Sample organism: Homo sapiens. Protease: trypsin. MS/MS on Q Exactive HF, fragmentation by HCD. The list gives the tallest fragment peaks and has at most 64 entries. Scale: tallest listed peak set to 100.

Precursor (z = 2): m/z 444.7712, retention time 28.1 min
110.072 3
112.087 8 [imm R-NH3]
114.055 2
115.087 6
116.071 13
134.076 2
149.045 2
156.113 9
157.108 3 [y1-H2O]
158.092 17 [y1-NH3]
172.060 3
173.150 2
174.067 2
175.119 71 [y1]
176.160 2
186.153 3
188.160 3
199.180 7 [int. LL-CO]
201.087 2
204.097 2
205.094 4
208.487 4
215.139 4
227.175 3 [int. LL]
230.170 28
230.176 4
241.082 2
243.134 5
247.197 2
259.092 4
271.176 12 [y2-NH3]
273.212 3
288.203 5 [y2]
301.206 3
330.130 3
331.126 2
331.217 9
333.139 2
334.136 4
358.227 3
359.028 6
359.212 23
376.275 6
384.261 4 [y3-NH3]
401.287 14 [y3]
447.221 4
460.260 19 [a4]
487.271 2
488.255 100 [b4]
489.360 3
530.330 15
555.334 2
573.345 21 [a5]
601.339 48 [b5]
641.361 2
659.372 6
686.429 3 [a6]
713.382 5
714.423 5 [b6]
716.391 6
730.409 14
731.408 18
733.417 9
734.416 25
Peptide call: (+42.01)-GIFQLLR, 45%; alternatively anything else, 55%